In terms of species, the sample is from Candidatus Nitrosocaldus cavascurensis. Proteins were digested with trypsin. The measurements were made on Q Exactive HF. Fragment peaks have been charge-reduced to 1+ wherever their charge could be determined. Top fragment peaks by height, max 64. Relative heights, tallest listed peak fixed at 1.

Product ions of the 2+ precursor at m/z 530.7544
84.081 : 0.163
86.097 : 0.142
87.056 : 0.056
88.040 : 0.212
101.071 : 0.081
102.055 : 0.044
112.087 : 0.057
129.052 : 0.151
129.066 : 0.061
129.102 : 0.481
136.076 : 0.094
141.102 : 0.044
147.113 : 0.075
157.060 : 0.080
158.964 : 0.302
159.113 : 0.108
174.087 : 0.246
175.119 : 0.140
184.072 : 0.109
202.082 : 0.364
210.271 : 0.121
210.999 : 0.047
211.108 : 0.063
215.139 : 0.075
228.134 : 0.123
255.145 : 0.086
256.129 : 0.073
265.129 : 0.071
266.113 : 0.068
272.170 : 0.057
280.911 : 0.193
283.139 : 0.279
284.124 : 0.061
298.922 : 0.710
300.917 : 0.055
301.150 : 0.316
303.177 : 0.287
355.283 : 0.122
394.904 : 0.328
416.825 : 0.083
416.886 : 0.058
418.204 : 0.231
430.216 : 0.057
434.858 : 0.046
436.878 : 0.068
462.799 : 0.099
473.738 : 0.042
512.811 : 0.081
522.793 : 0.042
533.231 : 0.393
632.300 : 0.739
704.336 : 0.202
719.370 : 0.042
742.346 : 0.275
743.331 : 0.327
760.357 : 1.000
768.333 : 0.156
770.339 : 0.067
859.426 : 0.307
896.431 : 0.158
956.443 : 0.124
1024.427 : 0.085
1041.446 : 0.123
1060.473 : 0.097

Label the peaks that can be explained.
y_1 +R at 175.119, y_3 +AG at 303.177, y_4 +D at 418.204, y_5 +D at 533.231, y_6 +V at 632.300, y_7 +Q at 760.357, y_8 +V at 859.426, y_8(2+) at 430.216, y_9(2+) +S at 473.738, b_2 +NS at 202.082, b_3 +V at 301.150, y_7-H2O at 742.346, y_7-NH3 at 743.331, b_2-H2O at 184.072, b_3-H2O at 283.139, b_3-NH3 at 284.124, a_1 at 87.056, a_2 at 174.087, int(AG) at 129.066, int(VQ) at 228.134, Imm-D at 88.040, Imm-Q at 101.071, Imm-R-NH3 at 112.087

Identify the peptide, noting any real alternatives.
NSVQVDDAGR [0.99]

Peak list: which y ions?
y1, y3, y4, y5, y6, y7, y8 and y9.

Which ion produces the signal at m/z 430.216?
Identity of m/z 430.216: y_8(2+) - the last 8 residues (VQVDDAGR), charge 2+.